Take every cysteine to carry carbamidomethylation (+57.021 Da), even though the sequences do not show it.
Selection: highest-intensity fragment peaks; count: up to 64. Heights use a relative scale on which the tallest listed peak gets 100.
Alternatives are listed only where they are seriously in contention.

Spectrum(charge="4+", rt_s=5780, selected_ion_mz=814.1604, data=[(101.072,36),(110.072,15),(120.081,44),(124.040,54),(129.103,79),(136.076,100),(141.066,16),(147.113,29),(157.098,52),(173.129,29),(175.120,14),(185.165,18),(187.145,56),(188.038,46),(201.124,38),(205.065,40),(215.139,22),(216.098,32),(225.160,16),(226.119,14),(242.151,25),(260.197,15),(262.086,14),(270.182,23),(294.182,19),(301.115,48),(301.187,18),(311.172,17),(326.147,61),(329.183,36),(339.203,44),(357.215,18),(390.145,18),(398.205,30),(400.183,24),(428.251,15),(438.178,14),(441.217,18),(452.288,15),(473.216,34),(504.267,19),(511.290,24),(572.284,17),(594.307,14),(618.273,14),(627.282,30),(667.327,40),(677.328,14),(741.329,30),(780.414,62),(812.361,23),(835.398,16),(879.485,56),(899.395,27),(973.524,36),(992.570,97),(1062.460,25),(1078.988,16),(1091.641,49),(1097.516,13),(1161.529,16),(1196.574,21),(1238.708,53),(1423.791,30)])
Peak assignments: 147.113 (y1), 294.182 (y2), 441.217 (y3), 627.282 (y5), 741.329 (y6), 812.361 (y7), 899.395 (y8), 1062.460 (y9), 1161.529 (y10), 1078.988 (y19(2+)), 157.098 (b2), 270.182 (b3), 357.215 (b4), 677.328 (y6-CH4SO), 835.398 (y8-CH4SO), 339.203 (b4-H2O), 452.288 (b5-H2O), 129.103 (a2), 216.098 (internal SGA), 242.151 (internal GAI), 301.115 (internal NGE), 329.183 (internal LSGA), 594.307 (internal PHM(ox)LV), 110.072 (immonium H), 120.081 (immonium F), 136.076 (immonium Y)
Candidates: {"GVLSLSGAIVSLSDEAPHM(ox)LVVYSANGEM(ox)FK": "90%"}
Mods: oxidation on M19 and oxidation on M29; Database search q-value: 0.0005; Organism: Homo sapiens; Neutral mass: 3252.612 Da; Order not fixed by the main ion series: G1-V2, L5-L12, S13-V21, G27-E28
Further peaks fit a co-eluting peptide: GM(ox)GGAFVLVLYDEIK [z=2] - 205.065 (b2), 260.197 (y2), 262.086 (b3), 390.145 (b5), 504.267 (y4), 667.327 (y5), 780.414 (y6), 879.485 (y7), 992.570 (y8), 1091.641 (y9), 1238.708 (y10), 1423.791 (y13)

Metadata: Biological source: Homo sapiens. Sample details: strain: U2OS; material: cells; treatment: MG132 (proteasome inhibitor); dose: 10 µM; time: 4 h; medium: DMEM with 10% fetal bovine serum; extract: diGly (K-ε-GG) antibody enrichment; fraction: pool P2. The proteins were cleaved with trypsin. Data were collected with HCD fragmentation on Q Exactive.